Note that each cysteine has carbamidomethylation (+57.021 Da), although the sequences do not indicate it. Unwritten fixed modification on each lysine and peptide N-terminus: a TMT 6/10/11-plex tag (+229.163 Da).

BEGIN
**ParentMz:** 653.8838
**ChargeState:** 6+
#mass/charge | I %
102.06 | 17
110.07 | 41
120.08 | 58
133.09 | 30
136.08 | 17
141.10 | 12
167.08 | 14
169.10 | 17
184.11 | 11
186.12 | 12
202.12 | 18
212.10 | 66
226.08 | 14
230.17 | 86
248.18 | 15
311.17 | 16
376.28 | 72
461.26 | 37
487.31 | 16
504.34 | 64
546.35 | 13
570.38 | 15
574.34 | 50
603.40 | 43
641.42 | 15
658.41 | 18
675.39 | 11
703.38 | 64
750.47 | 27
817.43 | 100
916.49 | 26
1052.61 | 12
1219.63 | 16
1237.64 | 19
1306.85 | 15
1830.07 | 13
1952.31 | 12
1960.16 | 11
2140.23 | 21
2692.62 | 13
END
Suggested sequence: SGSLENVPNVGVNKNIFLKDQNIFVQK (0.90)
Modifications: only the fixed ones
Error: +1.1 ppm
Explained intensity: 69%
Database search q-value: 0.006
Protein match: Biliverdin reductase A (BLVRA, P53004)
Protein positions: 235-261
Peak assignments:
* 102.06 = E immonium
* 120.08 = F immonium
* 184.11 = int PN-CO
* 212.10 = int PN
* 230.17 = intact tag
* 311.17 = int NVP
* 376.28 = y1+
* 461.26 = b3+
* 487.31 = y2-NH3+
* 504.34 = y2+
* 546.35 = a4+
* 574.34 = b4+
* 603.40 = y3+
* 675.39 = a5+
* 703.38 = b5+
* 750.47 = y4+
* 817.43 = b6+
* 916.49 = b7+
* 2692.62 = y17+

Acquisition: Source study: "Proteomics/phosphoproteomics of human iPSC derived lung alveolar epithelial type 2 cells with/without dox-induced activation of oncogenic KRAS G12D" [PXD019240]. Source species: Homo sapiens. The sample: strain: iPSC line with NKX2-1 GFP and SFTPC tdTomato reporters; material: iPSC-derived alveolar epithelial type 2 cells; genotype: doxycycline-inducible KRAS G12D in AAVS1; extract: whole proteome; tmt mix: doxycycline vs vehicle. Protein cleavage by trypsin. Recorded on Q Exactive HF-X. Where isotope peaks gave a fragment's charge, it was converted to its singly charged m/z.